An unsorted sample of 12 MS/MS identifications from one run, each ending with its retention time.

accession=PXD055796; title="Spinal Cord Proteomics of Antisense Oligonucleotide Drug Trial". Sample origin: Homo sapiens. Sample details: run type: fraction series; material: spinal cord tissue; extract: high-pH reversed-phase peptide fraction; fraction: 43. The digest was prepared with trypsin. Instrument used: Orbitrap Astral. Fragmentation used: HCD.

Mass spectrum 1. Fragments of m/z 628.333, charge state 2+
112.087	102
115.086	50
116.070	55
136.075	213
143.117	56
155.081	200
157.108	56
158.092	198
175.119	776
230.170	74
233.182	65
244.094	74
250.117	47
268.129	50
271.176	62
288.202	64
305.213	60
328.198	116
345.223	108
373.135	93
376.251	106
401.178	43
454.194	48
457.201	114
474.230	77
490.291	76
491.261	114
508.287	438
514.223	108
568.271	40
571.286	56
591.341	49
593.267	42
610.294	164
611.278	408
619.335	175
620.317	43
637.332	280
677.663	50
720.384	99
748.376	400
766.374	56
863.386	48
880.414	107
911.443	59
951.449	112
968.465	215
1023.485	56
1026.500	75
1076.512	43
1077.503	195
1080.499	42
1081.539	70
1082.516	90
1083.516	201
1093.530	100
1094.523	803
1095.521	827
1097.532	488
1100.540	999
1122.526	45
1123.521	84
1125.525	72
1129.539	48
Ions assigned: 175.119 y1; 508.287 y4; 748.376 b4; 637.332 y5; 968.465 b6; 136.075 imm Y; 158.092 y1-NH3; 619.335 b3; 328.198 y3-NH3; 491.261 y4-NH3; 345.223 y3; 880.414 y7; 376.251 b1; 112.087 imm R-NH3; 720.384 a4; 373.135 int(NEE); 490.291 b2; 1081.539 b7; 288.202 y2; 271.176 y2-NH3; 305.213 cleaved tag; 911.443 b5; 766.374 y6; 157.108 y1-H2O; 591.341 a3; 863.386 y7-NH3
Suggested sequence: (tmtpro)-ANEEYGLR
Posterior probability: 0.99
RT: 2.1 min

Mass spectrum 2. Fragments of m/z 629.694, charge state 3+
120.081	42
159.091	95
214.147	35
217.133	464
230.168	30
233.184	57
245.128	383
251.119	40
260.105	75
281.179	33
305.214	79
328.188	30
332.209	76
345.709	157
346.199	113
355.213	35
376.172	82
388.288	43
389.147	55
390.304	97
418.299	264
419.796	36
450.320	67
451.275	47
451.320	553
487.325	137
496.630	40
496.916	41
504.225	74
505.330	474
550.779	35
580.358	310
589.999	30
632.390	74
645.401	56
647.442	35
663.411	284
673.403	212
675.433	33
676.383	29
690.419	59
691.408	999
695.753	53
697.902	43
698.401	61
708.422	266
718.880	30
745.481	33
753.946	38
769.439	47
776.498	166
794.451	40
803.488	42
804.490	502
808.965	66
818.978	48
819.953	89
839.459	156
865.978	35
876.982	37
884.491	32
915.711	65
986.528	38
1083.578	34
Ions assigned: 691.408 b3; 451.320 y1; 804.490 b4; 505.330 b2; 217.133 int(PF-CO); 245.128 int(PF); 580.358 y2; 663.411 a3; 708.422 y3; 418.299 b1; 673.403 b3-H2O; 776.498 a4; 345.709 y3-H2O++; 839.459 y4; 487.325 b2-H2O; 346.199 y3-NH3++; 390.304 a1; 159.091 imm W; 305.214 cleaved tag; 260.105 int(MQ); 504.225 int(PFMQ); 389.147 int(MQE); 120.081 imm F; 986.528 y5; 1083.578 y6
Suggested sequence: (tmtpro)-ISWIPFMQEK(tmtpro)
Posterior probability: 0.99
RT: 14.2 min

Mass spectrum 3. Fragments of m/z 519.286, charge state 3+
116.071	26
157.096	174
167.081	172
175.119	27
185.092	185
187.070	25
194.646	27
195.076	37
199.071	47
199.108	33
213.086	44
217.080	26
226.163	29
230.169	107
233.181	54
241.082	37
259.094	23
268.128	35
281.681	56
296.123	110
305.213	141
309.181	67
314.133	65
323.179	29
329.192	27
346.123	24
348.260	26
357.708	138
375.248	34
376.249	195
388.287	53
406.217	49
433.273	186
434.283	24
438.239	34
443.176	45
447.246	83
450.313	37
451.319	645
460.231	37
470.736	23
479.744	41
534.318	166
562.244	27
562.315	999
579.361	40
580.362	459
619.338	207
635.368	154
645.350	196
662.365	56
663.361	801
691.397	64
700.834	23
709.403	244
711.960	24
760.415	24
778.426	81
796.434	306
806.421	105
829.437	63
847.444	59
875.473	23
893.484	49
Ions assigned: 562.315 b3; 663.361 b4; 451.319 y1; 580.362 y2; 796.434 y4; 709.403 y3; 645.350 b4-H2O; 376.249 b1; 433.273 b2; 185.092 int(PS); 157.096 int(PS-CO); 167.081 int(PS-H2O); 534.318 a3; 635.368 a4; 305.213 cleaved tag; 296.123 int(PSE-H2O); 447.246 y5++; 778.426 y4-H2O; 314.133 int(PSE); 691.397 y3-H2O; 829.437 b6-H2O; 847.444 b6; 281.681 y2-H2O++; 893.484 y5; 199.071 int(SE-H2O); 443.176 int(PSEE); 438.239 y5-H2O++; 199.108 int(TP); 226.163 y1++; 217.080 int(SE); 348.260 a1; 187.070 int(GE); 760.415 b5; 346.123 int(SEE); 875.473 y5-H2O
Suggested sequence: (tmtpro)-AGETPSEEK(tmtpro)
Posterior probability: 0.99
RT: 1.8 min

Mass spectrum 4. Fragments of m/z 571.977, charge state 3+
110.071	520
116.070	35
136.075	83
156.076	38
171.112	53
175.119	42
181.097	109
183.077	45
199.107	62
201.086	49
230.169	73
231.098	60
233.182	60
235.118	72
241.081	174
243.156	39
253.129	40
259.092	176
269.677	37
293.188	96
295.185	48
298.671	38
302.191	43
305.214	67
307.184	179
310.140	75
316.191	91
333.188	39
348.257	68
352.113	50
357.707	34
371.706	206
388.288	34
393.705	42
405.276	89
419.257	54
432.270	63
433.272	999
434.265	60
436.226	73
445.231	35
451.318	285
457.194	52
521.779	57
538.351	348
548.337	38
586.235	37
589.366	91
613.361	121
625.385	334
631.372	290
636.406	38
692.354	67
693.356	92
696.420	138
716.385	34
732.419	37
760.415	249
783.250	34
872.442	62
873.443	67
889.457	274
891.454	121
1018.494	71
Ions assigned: 433.272 b1; 538.351 y2; 625.385 y3; 631.372 b3; 451.318 y1; 889.457 b5; 760.415 b4; 259.092 int(EE); 241.081 int(EE-H2O); 696.420 y4; 613.361 b3-H2O; 181.097 int(PT-H2O); 405.276 a1; 1018.494 b6; 305.214 cleaved tag; 199.107 int(PT); 231.098 int(TE); 171.112 int(PT-CO); 457.194 int(PTEE); 201.086 int(EA); 183.077 int(EA-H2O); 586.235 int(PTEEE); 269.677 y2++; 732.419 a4
Suggested sequence: (tmtpro)-QPTEEEASSK(tmtpro)
Posterior probability: 0.99
RT: 1.7 min

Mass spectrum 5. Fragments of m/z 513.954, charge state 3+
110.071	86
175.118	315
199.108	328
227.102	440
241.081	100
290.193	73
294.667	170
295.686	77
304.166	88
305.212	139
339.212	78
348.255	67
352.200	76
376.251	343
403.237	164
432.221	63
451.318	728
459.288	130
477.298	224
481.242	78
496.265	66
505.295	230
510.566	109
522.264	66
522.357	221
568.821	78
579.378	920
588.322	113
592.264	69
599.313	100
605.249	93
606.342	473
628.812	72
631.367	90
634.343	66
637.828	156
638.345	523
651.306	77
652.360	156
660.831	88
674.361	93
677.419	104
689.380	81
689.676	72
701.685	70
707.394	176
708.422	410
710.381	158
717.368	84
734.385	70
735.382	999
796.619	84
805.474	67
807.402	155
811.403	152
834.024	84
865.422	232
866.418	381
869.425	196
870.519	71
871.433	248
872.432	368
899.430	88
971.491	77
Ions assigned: 735.382 b4; 579.378 y3; 451.318 y1; 606.342 b3; 227.102 int(EP); 708.422 y4; 376.251 b1; 199.108 int(EP-CO); 477.298 b2; 522.357 y2; 707.394 a4; 403.237 y5++; 305.212 cleaved tag; 459.288 b2-H2O; 717.368 b4-H2O; 290.193 y3++; 805.474 y5; 348.255 a1
Suggested sequence: (tmtpro)-ATEEPEGAK(tmtpro)
Posterior probability: 0.99
RT: 1.8 min

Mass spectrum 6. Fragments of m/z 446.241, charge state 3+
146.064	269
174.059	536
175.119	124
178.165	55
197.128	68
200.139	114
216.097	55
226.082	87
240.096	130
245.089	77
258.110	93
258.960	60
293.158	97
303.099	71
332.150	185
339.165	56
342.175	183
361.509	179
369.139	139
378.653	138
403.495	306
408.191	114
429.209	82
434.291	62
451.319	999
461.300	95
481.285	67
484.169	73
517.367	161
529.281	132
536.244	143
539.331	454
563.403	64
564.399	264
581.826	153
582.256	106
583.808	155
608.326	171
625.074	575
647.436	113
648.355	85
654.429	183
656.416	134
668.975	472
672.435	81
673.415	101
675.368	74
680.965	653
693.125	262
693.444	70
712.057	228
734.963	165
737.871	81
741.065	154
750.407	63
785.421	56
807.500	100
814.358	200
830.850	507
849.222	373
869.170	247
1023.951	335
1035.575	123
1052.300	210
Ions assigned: 451.319 y1; 174.059 b1; 146.064 a1; 564.399 y2; 807.500 y4; 303.099 b2; 693.444 y3; 434.291 y1-NH3
Suggested sequence: (ac)-MEQVNELK(tmtpro)
Posterior probability: 0.99
RT: 7.3 min

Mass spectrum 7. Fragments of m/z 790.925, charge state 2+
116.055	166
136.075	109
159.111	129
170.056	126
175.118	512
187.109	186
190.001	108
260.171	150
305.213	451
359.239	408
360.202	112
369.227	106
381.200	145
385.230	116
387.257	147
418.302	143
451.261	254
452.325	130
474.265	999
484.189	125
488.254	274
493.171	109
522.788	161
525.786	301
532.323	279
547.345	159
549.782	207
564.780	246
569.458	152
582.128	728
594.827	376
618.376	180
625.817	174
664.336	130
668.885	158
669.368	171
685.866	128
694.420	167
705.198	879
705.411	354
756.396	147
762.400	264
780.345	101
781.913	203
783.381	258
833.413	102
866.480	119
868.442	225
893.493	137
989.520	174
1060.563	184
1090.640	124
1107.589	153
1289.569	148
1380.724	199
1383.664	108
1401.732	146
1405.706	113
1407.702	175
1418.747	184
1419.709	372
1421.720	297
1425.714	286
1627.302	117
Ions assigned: 474.265 y4; 175.118 y1; 305.213 cleaved tag; 359.239 y3; 705.411 b4; 781.913 precursor-H2O++; 1060.563 y10; 989.520 y9; 1107.589 b8; 893.493 b6
Suggested sequence: (tmtpro)-SEAITSVDDAIR
Posterior probability: 0.99
RT: 5.7 min

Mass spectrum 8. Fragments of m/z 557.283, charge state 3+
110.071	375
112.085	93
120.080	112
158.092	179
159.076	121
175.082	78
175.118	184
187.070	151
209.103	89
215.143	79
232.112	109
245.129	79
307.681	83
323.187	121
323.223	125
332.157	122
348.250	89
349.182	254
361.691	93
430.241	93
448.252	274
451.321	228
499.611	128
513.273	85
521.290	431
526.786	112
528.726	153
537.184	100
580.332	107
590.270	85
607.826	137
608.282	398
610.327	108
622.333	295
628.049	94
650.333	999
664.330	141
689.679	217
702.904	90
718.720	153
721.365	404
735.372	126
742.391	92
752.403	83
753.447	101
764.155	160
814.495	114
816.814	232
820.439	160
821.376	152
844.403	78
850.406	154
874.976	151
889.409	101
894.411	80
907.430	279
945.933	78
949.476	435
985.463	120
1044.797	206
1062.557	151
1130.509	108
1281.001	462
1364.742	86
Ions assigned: 650.333 b3; 949.476 b6; 521.290 b2; 721.365 y6; 608.282 y5; 622.333 a3; 907.430 y8; 448.252 y4; 349.182 y3; 175.118 y1; 158.092 y1-NH3; 820.439 b5; 850.406 y7; 1062.557 b7; 187.070 int(GE); 332.157 y3-NH3; 159.076 int(GE-CO); 889.409 y8-H2O; 112.085 imm R-NH3; 430.241 y4-H2O; 590.270 y5-H2O; 245.129 y2-NH3
Suggested sequence: (tmtpro)-TDEIGEIC(cam)VSSR
Posterior probability: 0.99
RT: 5.0 min

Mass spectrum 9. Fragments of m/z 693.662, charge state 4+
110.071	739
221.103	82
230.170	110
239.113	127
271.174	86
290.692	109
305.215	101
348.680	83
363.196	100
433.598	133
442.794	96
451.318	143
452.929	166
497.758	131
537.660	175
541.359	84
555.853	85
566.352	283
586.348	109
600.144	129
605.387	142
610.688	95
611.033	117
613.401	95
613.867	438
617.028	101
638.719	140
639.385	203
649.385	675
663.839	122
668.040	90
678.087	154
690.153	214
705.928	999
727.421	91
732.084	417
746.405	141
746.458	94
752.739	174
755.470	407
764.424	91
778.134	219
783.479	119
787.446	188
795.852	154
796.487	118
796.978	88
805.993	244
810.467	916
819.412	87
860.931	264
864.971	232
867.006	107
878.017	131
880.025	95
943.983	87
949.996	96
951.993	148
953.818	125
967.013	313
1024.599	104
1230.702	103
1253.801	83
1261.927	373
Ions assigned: 705.928 b7++; 810.467 y4; 110.071 imm H; 649.385 b6++; 613.867 b5++; 755.470 b8++; 566.352 y2; 805.993 b9++; 451.318 y1; 239.113 int(TH); 1024.599 y6; 617.028 b11+++; 305.215 cleaved tag; 442.794 b2++; 746.458 b8-H2O++; 796.978 b9-H2O++; 221.103 int(TH-H2O)
Suggested sequence: (tmtpro)-K(tmtpro)FNLDALVTHTLPFDK(tmtpro)
Posterior probability: 0.99
RT: 13.1 min

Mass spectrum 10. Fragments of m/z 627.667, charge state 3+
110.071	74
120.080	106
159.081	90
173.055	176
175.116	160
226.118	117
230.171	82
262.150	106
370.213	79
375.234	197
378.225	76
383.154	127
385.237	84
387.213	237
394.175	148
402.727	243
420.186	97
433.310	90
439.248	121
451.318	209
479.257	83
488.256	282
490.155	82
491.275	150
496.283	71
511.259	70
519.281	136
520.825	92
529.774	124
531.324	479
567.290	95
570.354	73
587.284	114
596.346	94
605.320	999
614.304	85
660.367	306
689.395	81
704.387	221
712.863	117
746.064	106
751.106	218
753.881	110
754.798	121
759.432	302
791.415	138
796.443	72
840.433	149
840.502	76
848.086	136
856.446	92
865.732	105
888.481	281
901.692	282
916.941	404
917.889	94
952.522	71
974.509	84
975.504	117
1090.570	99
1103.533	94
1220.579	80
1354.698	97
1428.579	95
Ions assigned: 605.320 b3; 531.324 y5; 660.367 y6; 759.432 y7; 888.481 y8; 704.387 b4; 375.234 y3; 175.116 y1; 491.275 b2; 791.415 b5; 975.504 b7-H2O; 262.150 y2; 1090.570 y10
Suggested sequence: (tmtpro)-GENVSTTEVEGVLSR
Posterior probability: 0.99
RT: 6.2 min

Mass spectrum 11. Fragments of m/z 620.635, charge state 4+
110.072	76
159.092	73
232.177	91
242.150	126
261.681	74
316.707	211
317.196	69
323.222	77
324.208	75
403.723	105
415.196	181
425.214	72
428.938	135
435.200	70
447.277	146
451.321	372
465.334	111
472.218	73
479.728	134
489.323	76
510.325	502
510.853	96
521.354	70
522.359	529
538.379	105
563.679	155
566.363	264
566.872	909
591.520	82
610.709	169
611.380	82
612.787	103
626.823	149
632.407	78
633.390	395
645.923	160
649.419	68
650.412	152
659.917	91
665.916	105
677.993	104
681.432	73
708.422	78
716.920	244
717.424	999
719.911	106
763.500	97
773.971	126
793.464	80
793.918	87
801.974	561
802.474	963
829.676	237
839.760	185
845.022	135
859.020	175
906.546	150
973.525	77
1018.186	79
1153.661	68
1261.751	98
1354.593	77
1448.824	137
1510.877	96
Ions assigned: 717.424 b7++; 802.474 b9++; 566.872 b5++; 522.359 y2; 510.325 b4++; 633.390 y3-NH3; 451.321 y1; 415.196 int(LWD); 859.020 b10++; 650.412 y3; 906.546 b11-H2O++; 773.971 b8++; 242.150 int(IQ); 763.500 y4; 659.917 b6++; 793.464 b9-H2O++; 632.407 y3-H2O; 708.422 b7-H2O++; 261.681 y2++; 159.092 imm W; 472.218 int(WDLG); 317.196 y3-NH3++
Suggested sequence: (tmtpro)-K(tmtpro)NPALWDLGIIQAK(tmtpro)
Posterior probability: 0.99
RT: 11.8 min

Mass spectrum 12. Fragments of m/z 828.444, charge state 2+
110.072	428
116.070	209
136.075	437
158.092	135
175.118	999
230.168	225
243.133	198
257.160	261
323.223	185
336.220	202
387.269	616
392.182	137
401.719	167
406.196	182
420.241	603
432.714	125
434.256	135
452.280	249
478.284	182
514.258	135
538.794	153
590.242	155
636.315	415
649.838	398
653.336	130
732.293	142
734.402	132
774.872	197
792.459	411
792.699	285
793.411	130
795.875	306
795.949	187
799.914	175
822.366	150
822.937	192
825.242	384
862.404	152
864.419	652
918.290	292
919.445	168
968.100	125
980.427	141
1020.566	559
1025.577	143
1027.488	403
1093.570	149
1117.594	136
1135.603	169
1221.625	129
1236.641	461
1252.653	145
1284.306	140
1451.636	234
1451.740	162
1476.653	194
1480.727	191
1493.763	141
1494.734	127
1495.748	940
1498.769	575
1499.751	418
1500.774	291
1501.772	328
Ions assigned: 175.118 y1; 864.419 b5; 387.269 y3; 420.241 b1; 1020.566 y8; 1236.641 y10; 136.075 imm Y; 636.315 b3; 792.459 y6; 1027.488 b6; 257.160 y2-NH3; 406.196 int(EYL); 1135.603 y9; 392.182 int(VEY); 1117.594 y9-H2O; 158.092 y1-NH3
Suggested sequence: (tmtpro)-DTDVEYLEIVR
Posterior probability: 0.99
RT: 9.1 min